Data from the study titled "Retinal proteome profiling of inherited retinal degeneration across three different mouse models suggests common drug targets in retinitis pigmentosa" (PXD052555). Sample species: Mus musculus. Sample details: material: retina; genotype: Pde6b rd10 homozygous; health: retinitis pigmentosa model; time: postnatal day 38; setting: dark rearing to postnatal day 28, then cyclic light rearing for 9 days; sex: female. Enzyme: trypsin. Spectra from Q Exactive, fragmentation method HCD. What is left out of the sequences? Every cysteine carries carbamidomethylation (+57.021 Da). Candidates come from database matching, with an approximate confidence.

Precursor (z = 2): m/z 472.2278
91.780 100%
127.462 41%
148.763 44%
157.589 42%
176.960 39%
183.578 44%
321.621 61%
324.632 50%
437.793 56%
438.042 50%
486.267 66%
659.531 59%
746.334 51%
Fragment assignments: 486.267 (y4)
Best hit: EEQAPQNK
Reliability: low
Measured neutral mass: 942.441 Da